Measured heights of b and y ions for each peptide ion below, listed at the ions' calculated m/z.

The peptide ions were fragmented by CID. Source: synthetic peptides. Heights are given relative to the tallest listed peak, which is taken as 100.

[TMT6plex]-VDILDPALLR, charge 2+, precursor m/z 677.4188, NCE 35
(329.239 : 2) b(1)
(444.266 : 9) b(2)
(557.350 : 3) b(3)
(569.377 : 100) y(5)
(670.434 : 2) b(4)
(785.461 : 91) b(5)
(797.488 : 1) y(7)
(910.572 : 6) y(8)
(953.551 : 2) b(7)
(1025.599 : 3) y(9)
(1066.635 : 2) b(8)
(1179.719 : 1) b(9)

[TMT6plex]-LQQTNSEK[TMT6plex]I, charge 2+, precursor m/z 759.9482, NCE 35
(343.254 : 45) b(1)
(471.313 : 46) b(2)
(489.360 : 69) y(2)
(588.825 : 3) y(8)²⁺
(599.371 : 36) b(3)
(618.402 : 14) y(3)
(694.401 : 100) b(8)²⁺
(700.419 : 19) b(4)
(705.434 : 33) y(4)
(814.462 : 23) b(5)
(819.477 : 33) y(5)
(901.494 : 14) b(6)
(920.525 : 54) y(6)
(1030.537 : 70) b(7)
(1048.584 : 45) y(7)
(1176.642 : 61) y(8)

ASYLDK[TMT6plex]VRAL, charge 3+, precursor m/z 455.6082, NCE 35
(159.076 : 5) b(2)
(203.139 : 3) y(2)
(229.658 : 1) y(4)²⁺
(322.140 : 5) b(3)
(359.240 : 10) y(3)
(408.287 : 10) y(5)²⁺
(435.224 : 33) b(4)
(465.800 : 38) y(6)²⁺
(503.792 : 11) b(7)²⁺
(522.342 : 37) y(7)²⁺
(550.251 : 2) b(5)
(581.843 : 17) b(8)²⁺
(603.874 : 100) y(8)²⁺
(617.361 : 29) b(9)²⁺
(647.390 : 13) y(9)²⁺